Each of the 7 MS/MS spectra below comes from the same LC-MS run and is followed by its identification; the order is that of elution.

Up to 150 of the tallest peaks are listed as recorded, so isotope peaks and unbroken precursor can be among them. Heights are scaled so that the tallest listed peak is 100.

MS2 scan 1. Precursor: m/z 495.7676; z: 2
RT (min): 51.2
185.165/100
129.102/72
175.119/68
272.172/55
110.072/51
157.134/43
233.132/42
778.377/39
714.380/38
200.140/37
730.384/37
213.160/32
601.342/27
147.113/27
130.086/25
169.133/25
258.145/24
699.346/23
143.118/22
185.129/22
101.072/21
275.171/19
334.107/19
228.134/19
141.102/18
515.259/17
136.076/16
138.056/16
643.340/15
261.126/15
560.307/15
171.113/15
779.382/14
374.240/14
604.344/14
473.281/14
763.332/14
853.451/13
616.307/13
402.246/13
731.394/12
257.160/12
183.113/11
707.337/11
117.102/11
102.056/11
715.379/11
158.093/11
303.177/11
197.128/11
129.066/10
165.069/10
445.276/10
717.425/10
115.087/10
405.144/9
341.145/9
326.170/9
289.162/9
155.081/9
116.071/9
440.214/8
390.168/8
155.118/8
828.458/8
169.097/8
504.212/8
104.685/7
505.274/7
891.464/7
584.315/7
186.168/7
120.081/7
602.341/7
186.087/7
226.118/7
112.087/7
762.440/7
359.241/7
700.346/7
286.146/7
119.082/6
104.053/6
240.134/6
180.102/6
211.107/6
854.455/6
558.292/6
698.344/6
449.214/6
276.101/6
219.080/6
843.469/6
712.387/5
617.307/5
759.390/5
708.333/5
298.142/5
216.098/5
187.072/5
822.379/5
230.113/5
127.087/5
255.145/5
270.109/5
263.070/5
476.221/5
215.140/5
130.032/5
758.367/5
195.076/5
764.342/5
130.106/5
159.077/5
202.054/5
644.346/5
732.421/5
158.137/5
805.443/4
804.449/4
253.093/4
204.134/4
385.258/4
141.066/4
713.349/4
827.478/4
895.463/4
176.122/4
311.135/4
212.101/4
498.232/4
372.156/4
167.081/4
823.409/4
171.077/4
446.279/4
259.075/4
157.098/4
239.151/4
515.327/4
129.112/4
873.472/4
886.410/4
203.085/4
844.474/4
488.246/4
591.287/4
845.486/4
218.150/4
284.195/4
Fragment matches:
| m/z | ion |
|---|---|
| 147.11 | y(1) +K |
| 275.17 | y(2) +Q |
| 374.24 | y(3) +V |
| 445.28 | y(4) +A |
| 560.31 | y(5) +D |
| 707.34 | y(6) +M[Oxidation] |
| 778.38 | y(7) +A |
| 891.46 | y(8) +L |
| 213.16 | b(2) +VL |
| 284.20 | b(3) +A |
| 129.10 | y(1)-H2O |
| 130.09 | y(1)-NH3 |
| 257.16 | y(2)-H2O |
| 258.15 | y(2)-NH3 |
| 643.34 | y(6)-CH4SO |
| 714.38 | y(7)-CH4SO |
| 185.17 | a(2) |
| 334.11 | internal AM[Oxidation]D |
| 405.14 | internal AM[Oxidation]DA |
| 101.07 | immonium Q |
| 104.05 | immonium M |
| 186.17 | a(2) 13C |
| 446.28 | y(4) 13C |
| 644.35 | y(6)-CH4SO 13C |
| 715.38 | y(7)-CH4SO 13C |
| 779.38 | y(7) 13C |
Peptide candidates:
1. VLAM[Oxidation]DAVQK, 0.99
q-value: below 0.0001
Source protein: Transketolase (tkt, A0ABR4R9H4)
Precursor neutral mass: 989.521 Da

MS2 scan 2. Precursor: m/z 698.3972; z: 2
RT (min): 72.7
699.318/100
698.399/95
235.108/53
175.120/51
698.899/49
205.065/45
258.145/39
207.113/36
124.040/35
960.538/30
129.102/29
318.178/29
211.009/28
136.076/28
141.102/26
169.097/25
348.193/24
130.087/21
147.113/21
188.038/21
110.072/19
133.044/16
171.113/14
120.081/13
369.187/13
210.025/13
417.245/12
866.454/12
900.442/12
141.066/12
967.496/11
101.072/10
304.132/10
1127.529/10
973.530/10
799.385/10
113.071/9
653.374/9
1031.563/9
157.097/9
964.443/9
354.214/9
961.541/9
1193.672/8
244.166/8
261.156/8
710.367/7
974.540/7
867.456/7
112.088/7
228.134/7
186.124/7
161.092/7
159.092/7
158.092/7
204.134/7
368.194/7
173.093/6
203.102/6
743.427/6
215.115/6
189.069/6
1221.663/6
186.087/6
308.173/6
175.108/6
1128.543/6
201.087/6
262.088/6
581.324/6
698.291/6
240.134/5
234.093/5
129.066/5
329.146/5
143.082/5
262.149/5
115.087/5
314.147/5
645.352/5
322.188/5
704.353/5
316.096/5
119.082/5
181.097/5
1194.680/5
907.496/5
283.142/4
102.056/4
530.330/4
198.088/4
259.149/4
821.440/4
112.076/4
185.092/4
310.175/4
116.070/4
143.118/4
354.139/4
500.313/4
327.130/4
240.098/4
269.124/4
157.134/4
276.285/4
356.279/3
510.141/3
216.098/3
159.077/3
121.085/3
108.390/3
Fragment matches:
| m/z | ion |
|---|---|
| 175.12 | y(1) +R |
| 653.37 | y(6) |
| 235.11 | b(2) +AY |
| 348.19 | b(3) +L |
| 743.43 | b(7) |
| 158.09 | y(1)-NH3 |
| 354.21 | y(3)-NH3 |
| 960.54 | y(9)-NH3 |
| 207.11 | a(2) |
| 698.40 | precursor^2+ |
| 240.13 | internal APA |
| 283.14 | internal PGQ |
| 101.07 | immonium Q |
| 112.09 | immonium R-NH3 |
| 136.08 | immonium Y |
| 698.90 | precursor^2+ 13C |
| 961.54 | y(9)-NH3 13C |
Peptide candidates:
1. AYLAPARPGQPVR, 0.90
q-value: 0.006
Source protein: Luciferase family oxidoreductase, group 1 (L490_2844, A0ABR4RB86)
Precursor neutral mass: 1394.780 Da
Apparently also in the isolation window: GM[Oxidation]VQGM[Oxidation]DDIVGGGK (2+), giving y(1) 147.11, y(2) 204.13, b(2) 205.07, y(3) 261.16, b(3) 304.13, y(4) 318.18, y(5) 417.25, y(6) 530.33, y(10) 964.44

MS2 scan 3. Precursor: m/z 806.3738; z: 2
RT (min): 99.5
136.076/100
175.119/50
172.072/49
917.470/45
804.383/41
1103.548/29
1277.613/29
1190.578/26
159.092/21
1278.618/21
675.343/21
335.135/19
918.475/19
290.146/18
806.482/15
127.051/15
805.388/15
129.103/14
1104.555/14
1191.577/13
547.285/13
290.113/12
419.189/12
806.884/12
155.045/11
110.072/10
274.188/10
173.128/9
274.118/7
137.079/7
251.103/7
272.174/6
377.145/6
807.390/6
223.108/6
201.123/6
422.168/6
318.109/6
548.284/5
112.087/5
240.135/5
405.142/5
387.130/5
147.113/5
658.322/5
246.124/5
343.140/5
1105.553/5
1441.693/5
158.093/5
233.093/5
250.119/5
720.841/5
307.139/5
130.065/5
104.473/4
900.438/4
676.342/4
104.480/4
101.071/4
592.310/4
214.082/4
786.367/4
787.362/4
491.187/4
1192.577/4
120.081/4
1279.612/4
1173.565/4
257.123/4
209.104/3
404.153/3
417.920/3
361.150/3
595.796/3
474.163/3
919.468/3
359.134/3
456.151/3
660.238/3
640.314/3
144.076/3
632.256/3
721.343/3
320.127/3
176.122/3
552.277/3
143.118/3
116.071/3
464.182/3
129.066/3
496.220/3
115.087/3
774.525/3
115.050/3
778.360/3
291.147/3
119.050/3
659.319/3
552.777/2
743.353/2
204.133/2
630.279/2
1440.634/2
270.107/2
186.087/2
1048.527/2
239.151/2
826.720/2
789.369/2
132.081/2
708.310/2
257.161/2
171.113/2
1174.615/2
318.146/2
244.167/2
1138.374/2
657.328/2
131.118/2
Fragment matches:
| m/z | ion |
|---|---|
| 175.12 | y(1) +R |
| 290.15 | y(2) +D |
| 419.19 | y(3) +E |
| 547.29 | y(4) +K |
| 675.34 | y(5) +Q |
| 804.38 | y(6) +E |
| 917.47 | y(7) +L |
| 1103.55 | y(8) +W |
| 552.28 | y(8)^2+ |
| 1190.58 | y(9) +S |
| 595.80 | y(9)^2+ |
| 1277.61 | y(10) +S |
| 720.84 | y(11)^2+ +Y |
| 172.07 | b(2) +GN |
| 335.14 | b(3) +Y |
| 422.17 | b(4) +S |
| 158.09 | y(1)-NH3 |
| 657.33 | y(5)-H2O |
| 658.32 | y(5)-NH3 |
| 786.37 | y(6)-H2O |
| 900.44 | y(7)-NH3 |
| 1173.57 | y(9)-NH3 |
| 155.05 | b(2)-NH3 |
| 318.11 | b(3)-NH3 |
| 404.15 | b(4)-H2O |
| 405.14 | b(4)-NH3 |
| 491.19 | b(5)-H2O |
| 144.08 | a(2) |
| 307.14 | a(3) |
| 223.11 | internal YS-CO |
| 233.09 | internal YS-H2O |
| 246.12 | internal SW-CO |
| 251.10 | internal YS |
| 257.16 | internal QK |
| 274.12 | internal SW |
| 343.14 | internal SSW-H2O |
| 361.15 | internal SSW |
| 101.07 | immonium Q |
| 112.09 | immonium R-NH3 |
| 136.08 | immonium Y |
| 159.09 | immonium W |
| 137.08 | immonium Y 13C |
| 176.12 | y(1) 13C |
| 291.15 | y(2) 13C |
| 548.28 | y(4) 13C |
| 552.78 | y(8)^2+ 13C |
| 676.34 | y(5) 13C |
| 721.34 | y(11)^2+ 13C |
| 805.39 | y(6) 13C |
| 918.48 | y(7) 13C |
| 1104.56 | y(8) 13C |
| 1105.55 | y(8) 13C2 |
| 1191.58 | y(9) 13C |
| 1192.58 | y(9) 13C2 |
| 1278.62 | y(10) 13C |
| 1279.61 | y(10) 13C2 |
Peptide candidates:
1. GNYSSWLEQKEDR, 0.99
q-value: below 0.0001
Source protein: Energy-dependent translational throttle protein EttA (ettA, A0ABR4RAQ5)
Precursor neutral mass: 1610.733 Da

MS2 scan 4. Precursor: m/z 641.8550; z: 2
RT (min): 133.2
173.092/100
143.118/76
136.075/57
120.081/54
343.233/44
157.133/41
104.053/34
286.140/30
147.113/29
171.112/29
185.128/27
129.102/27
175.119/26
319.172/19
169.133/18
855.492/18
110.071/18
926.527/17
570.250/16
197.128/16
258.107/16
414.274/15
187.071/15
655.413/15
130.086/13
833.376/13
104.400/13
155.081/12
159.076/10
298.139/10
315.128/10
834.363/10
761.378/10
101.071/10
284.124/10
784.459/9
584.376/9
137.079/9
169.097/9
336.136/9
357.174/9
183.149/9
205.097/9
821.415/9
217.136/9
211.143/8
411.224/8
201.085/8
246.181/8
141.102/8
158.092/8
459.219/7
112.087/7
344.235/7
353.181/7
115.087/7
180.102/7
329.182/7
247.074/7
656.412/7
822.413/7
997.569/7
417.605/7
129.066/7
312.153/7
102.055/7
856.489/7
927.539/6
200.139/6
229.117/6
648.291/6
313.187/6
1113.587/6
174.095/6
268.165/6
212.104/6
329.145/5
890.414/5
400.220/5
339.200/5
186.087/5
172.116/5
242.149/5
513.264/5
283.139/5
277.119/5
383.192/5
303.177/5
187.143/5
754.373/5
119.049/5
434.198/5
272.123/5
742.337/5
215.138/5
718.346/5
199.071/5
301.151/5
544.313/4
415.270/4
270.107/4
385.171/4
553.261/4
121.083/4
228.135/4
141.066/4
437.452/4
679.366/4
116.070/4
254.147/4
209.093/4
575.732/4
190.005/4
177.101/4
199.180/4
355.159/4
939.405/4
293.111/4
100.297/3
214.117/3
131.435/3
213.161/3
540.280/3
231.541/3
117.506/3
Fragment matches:
| m/z | ion |
|---|---|
| 147.11 | y(1) +K |
| 246.18 | y(2) +V |
| 343.23 | y(3) +P |
| 414.27 | y(4) +A |
| 584.38 | y(6) +GL |
| 655.41 | y(7) +A |
| 784.46 | y(8) +E |
| 855.49 | y(9) +A |
| 926.53 | y(10) +A |
| 997.57 | y(11) +A |
| 171.11 | b(2) +GI |
| 286.14 | b(3) +D |
| 357.17 | b(4) +A |
| 129.10 | y(1)-H2O |
| 130.09 | y(1)-NH3 |
| 143.12 | a(2) |
| 329.18 | a(4) |
| 214.12 | internal AAA |
| 242.15 | internal AGL |
| 258.11 | internal DAA |
| 268.17 | internal APV |
| 272.12 | internal AAE |
| 313.19 | internal AGLA |
| 329.15 | internal DAAA |
| 339.20 | internal GLAP |
| 102.06 | immonium E |
| 172.12 | b(2) 13C |
| 344.24 | y(3) 13C |
| 656.41 | y(7) 13C |
| 856.49 | y(9) 13C |
| 927.54 | y(10) 13C |
Peptide candidates:
1. GIDAAAEAGLAPVK, 0.99
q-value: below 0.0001
Source protein: GTP 3',8-cyclase (moaA, A0A0H3LSN1)
Precursor neutral mass: 1281.695 Da

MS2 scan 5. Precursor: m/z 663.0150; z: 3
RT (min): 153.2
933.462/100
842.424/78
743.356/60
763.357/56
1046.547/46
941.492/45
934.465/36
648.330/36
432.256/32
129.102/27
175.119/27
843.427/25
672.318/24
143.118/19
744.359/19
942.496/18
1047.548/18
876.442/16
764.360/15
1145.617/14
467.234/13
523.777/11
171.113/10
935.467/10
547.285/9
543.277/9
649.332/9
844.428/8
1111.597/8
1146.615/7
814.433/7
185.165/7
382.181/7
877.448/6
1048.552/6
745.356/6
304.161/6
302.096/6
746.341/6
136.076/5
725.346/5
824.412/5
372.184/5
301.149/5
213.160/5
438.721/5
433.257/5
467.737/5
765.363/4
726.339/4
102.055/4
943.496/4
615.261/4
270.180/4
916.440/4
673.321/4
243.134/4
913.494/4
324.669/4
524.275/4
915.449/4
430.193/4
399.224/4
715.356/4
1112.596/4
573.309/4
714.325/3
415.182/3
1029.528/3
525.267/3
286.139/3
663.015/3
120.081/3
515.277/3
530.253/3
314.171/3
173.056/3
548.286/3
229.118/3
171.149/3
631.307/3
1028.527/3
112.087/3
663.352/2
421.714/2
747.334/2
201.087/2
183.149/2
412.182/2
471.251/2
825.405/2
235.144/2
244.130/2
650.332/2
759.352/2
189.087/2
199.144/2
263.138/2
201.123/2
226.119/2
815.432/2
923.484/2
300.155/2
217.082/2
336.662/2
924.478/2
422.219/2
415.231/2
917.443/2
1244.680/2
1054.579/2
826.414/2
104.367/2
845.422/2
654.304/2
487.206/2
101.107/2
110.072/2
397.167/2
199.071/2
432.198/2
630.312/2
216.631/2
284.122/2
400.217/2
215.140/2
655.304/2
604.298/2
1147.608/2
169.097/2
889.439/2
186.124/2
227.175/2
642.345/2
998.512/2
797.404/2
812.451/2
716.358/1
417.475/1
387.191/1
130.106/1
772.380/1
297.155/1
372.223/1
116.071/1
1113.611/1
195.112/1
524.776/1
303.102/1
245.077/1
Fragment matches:
| m/z | ion |
|---|---|
| 175.12 | y(1) +R |
| 304.16 | y(2) +E |
| 432.26 | y(3) +K |
| 216.63 | y(3)^2+ |
| 547.29 | y(4) +D |
| 648.33 | y(5) +T |
| 324.67 | y(5)^2+ |
| 763.36 | y(6) +D |
| 382.18 | y(6)^2+ |
| 876.44 | y(7) +I |
| 438.72 | y(7)^2+ |
| 933.46 | y(8) +G |
| 467.23 | y(8)^2+ |
| 1046.55 | y(9) +L |
| 523.78 | y(9)^2+ |
| 1145.62 | y(10) +V |
| 573.31 | y(10)^2+ |
| 1244.68 | y(11) +V |
| 186.12 | b(2) +KG |
| 301.15 | b(3) +D |
| 430.19 | b(4) +E |
| 543.28 | b(5) +L |
| 672.32 | b(6) +E |
| 336.66 | b(6)^2+ |
| 743.36 | b(7) +A |
| 372.18 | b(7)^2+ |
| 842.42 | b(8) +V |
| 421.71 | b(8)^2+ |
| 941.49 | b(9) +V |
| 471.25 | b(9)^2+ |
| 1054.58 | b(10) +L |
| 1111.60 | b(11) +G |
| 415.23 | y(3)-NH3 |
| 530.25 | y(4)-NH3 |
| 631.31 | y(5)-NH3 |
| 915.45 | y(8)-H2O |
| 916.44 | y(8)-NH3 |
| 1028.53 | y(9)-H2O |
| 1029.53 | y(9)-NH3 |
| 169.10 | b(2)-NH3 |
| 284.12 | b(3)-NH3 |
| 412.18 | b(4)-H2O |
| 525.27 | b(5)-H2O |
| 263.14 | b(5)-H2O^2+ |
| 654.30 | b(6)-H2O |
| 725.35 | b(7)-H2O |
| 824.41 | b(8)-H2O |
| 825.41 | b(8)-NH3 |
| 923.48 | b(9)-H2O |
| 101.11 | a(1) |
| 814.43 | a(8) |
| 913.49 | a(9) |
| 663.02 | precursor^3+ |
| 143.12 | internal AV-CO |
| 171.11 | internal AV |
| 171.15 | internal VV-CO |
| 173.06 | internal GD |
| 185.17 | internal VL-CO |
| 189.09 | internal DT-CO |
| 199.07 | internal DT-H2O |
| 199.14 | internal VV |
| 201.09 | internal EA |
| 201.12 | internal ID-CO |
| 213.16 | internal VL |
| 215.14 | internal EL-CO |
| 217.08 | internal DT |
| 229.12 | internal ID |
| 243.13 | internal EL |
| 244.13 | internal DK |
| 245.08 | internal DE |
| 270.18 | internal AVV |
| 286.14 | internal GID |
| 300.16 | internal EAV |
| 302.10 | internal GDE |
| 314.17 | internal LEA |
| 399.22 | internal EAVV |
| 415.18 | internal GDEL |
| 487.21 | internal DELE |
| 102.06 | immonium E |
| 112.09 | immonium R-NH3 |
| 303.10 | internal GDE 13C |
| 422.22 | b(8)^2+ 13C |
| 433.26 | y(3) 13C |
| 467.74 | y(8)^2+ 13C |
| 524.28 | y(9)^2+ 13C |
| 524.78 | y(9)^2+ 13C2 |
| 548.29 | y(4) 13C |
| 649.33 | y(5) 13C |
| 650.33 | y(5) 13C2 |
| 655.30 | b(6)-H2O 13C |
| 663.35 | precursor^3+ 13C |
| 673.32 | b(6) 13C |
| 744.36 | b(7) 13C |
| 745.36 | b(7) 13C2 |
| 764.36 | y(6) 13C |
| 765.36 | y(6) 13C2 |
| 815.43 | a(8) 13C |
| 826.41 | b(8)-NH3 13C |
| 843.43 | b(8) 13C |
| 844.43 | b(8) 13C2 |
| 877.45 | y(7) 13C |
| 917.44 | y(8)-NH3 13C |
| 934.47 | y(8) 13C |
| 935.47 | y(8) 13C2 |
| 942.50 | b(9) 13C |
| 943.50 | b(9) 13C2 |
| 1047.55 | y(9) 13C |
| 1048.55 | y(9) 13C2 |
| 1112.60 | b(11) 13C |
| 1146.62 | y(10) 13C |
| 1147.61 | y(10) 13C2 |
Peptide candidates:
1. KGDELEAVVLGIDTDKER, 0.99
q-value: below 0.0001
Source protein: 30S ribosomal protein S1 (rpsA, A0ABR4RBB5)
Precursor neutral mass: 1986.023 Da

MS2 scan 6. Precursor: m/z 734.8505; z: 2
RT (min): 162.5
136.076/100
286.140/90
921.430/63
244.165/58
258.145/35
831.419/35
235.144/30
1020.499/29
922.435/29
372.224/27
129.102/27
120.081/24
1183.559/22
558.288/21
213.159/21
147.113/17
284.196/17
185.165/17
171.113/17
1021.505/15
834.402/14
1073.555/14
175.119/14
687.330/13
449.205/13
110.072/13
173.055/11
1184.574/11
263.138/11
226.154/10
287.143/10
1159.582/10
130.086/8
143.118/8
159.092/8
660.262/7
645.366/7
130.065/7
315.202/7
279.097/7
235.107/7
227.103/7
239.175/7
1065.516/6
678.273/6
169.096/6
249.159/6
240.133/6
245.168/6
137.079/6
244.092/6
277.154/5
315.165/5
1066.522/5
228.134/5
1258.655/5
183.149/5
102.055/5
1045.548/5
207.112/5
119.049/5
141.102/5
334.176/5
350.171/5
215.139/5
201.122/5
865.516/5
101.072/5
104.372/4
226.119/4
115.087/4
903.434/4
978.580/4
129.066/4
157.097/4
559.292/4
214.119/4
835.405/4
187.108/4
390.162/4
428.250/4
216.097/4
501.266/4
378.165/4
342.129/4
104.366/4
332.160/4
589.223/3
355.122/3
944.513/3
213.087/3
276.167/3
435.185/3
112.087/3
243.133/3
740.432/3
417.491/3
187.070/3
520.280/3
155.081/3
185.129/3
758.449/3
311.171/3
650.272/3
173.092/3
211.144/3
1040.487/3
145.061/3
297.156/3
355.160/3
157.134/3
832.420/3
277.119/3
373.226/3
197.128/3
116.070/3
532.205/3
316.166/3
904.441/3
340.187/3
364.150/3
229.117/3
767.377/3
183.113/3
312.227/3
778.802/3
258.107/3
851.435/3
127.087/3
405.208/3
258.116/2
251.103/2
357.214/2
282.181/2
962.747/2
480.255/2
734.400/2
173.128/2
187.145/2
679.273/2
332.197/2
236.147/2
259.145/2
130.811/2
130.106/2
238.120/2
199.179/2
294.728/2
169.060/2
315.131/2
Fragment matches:
| m/z | ion |
|---|---|
| 147.11 | y(1) +K |
| 244.17 | y(2) +P |
| 315.20 | y(3) +A |
| 372.22 | y(4) +G |
| 501.27 | y(5) +E |
| 558.29 | y(6) +G |
| 687.33 | y(7) +E |
| 834.40 | y(8) +F |
| 921.43 | y(9) +S |
| 1020.50 | y(10) +V |
| 1183.56 | y(11) +Y |
| 173.06 | b(2) +DG |
| 286.14 | b(3) +I |
| 449.21 | b(4) +Y |
| 129.10 | y(1)-H2O |
| 130.09 | y(1)-NH3 |
| 226.15 | y(2)-H2O |
| 145.06 | a(2) |
| 258.15 | a(3) |
| 101.07 | internal GA-CO |
| 129.07 | internal GA |
| 141.10 | internal AP-CO |
| 143.12 | internal GI-CO |
| 169.06 | internal EG-H2O |
| 169.10 | internal AP |
| 171.11 | internal GI |
| 187.07 | internal EG |
| 187.11 | internal VS |
| 207.11 | internal SF-CO |
| 226.12 | internal GAP |
| 235.11 | internal SF |
| 235.14 | internal YV-CO |
| 244.09 | internal GEG |
| 249.16 | internal IY-CO |
| 258.11 | internal EGA |
| 263.14 | internal YV |
| 277.12 | internal FE |
| 277.15 | internal IY |
| 315.13 | internal GEGA |
| 332.16 | internal YVS-H2O |
| 334.18 | internal GIY |
| 350.17 | internal YVS |
| 355.16 | internal EGAP |
| 364.15 | internal SFE |
| 102.06 | immonium E |
| 120.08 | immonium F |
| 136.08 | immonium Y |
| 130.11 | y(1)-H2O 13C |
| 137.08 | immonium Y 13C |
| 236.15 | internal YV-CO 13C |
| 245.17 | y(2) 13C |
| 287.14 | b(3) 13C |
| 373.23 | y(4) 13C |
| 559.29 | y(6) 13C |
| 835.41 | y(8) 13C |
| 922.44 | y(9) 13C |
| 1021.51 | y(10) 13C |
Peptide candidates:
1. DGIYVSFEGEGAPK, 0.99
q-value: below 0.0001
Source protein: Dihydrolipoyl dehydrogenase (lpdA, A0A0H3LMF8)
Precursor neutral mass: 1467.686 Da

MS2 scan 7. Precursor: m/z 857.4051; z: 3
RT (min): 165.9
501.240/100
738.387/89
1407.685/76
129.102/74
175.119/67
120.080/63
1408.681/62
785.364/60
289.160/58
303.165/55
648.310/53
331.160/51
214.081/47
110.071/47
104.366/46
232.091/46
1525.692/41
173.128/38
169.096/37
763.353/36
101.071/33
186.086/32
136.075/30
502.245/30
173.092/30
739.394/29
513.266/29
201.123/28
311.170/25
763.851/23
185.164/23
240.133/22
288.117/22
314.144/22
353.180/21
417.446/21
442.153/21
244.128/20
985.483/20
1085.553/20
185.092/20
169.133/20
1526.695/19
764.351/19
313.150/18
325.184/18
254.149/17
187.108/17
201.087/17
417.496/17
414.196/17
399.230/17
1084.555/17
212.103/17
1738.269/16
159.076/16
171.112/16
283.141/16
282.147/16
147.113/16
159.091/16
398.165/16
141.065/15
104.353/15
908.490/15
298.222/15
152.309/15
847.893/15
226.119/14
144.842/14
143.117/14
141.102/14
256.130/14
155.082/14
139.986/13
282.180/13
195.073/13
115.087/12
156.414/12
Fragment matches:
| m/z | ion |
|---|---|
| 175.12 | y(1) +R |
| 289.16 | y(3) +GG |
| 501.24 | y(5) +PD |
| 648.31 | y(6) +F |
| 785.36 | y(7) +H |
| 985.48 | y(9) +TV |
| 1084.56 | y(10) +V |
| 1525.69 | y(14) |
| 763.35 | y(14)^2+ |
| 232.09 | b(3) +SSG |
| 331.16 | b(4) +V |
| 214.08 | b(3)-H2O |
| 313.15 | b(4)-H2O |
| 513.27 | b(6)-H2O |
| 303.17 | a(4) |
| 226.12 | internal SGV-H2O |
| 244.13 | internal SGV |
| 288.12 | internal TAD |
| 442.15 | internal DPDN |
| 110.07 | immonium H |
| 120.08 | immonium F |
| 502.25 | y(5) 13C |
| 763.85 | y(14)^2+ 13C |
| 764.35 | y(14)^2+ 13C2 |
| 1085.55 | y(10) 13C |
| 1526.70 | y(14) 13C |
Peptide candidates:
1. SSGVVTVAGTADPDNDVTVHFPDGGR, 0.90
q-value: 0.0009
Source protein: Outer membrane ligand binding protein (bipA, A0A0R4J8N5)
Precursor neutral mass: 2569.193 Da

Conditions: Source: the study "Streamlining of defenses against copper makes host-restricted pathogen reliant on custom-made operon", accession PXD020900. Species: Bordetella bronchiseptica. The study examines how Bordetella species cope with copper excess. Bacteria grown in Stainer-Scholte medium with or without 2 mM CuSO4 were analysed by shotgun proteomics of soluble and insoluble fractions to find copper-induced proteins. Recorded for this sample: material: cells; medium: Stainer-Scholte medium. The sample was digested using trypsin. Instrument for these spectra: Q Exactive.